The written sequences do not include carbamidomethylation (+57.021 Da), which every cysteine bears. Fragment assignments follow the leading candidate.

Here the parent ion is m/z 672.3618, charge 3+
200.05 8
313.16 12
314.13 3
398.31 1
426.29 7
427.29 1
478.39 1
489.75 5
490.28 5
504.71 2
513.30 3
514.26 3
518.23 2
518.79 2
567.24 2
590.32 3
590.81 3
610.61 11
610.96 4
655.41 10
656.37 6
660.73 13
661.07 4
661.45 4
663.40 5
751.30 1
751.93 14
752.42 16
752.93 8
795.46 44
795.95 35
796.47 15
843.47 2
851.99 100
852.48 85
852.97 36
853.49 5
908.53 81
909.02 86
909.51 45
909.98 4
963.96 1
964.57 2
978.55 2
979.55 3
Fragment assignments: b2 at 200.05, b3 at 313.16, b4 at 426.29, b4 isotope at 427.29, b5 at 513.30, y4-18 at 518.23, b6 at 610.61, y13^2 at 751.93, y14^2 at 795.46, y15^2 at 851.99, y16^2 at 908.53
Interpretation: AQIISPLLGQSAHYPTYR
Match probability: 0.90
Modified residues: none
Elemental formula: C92H143N25O26
Monoisotopic mass: 2014.0636 Da
Explained intensity: 40%
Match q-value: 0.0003
Order not shown by the fragments: A1-Q2, L7-R18

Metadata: The sample was taken from Acidithiobacillus caldus. Experimental condition: material: planktonic cells. The peptides come from proteins digested with trypsin. MS used: LTQ Orbitrap Elite. Expect fragment mass errors of up to 0.5 m/z.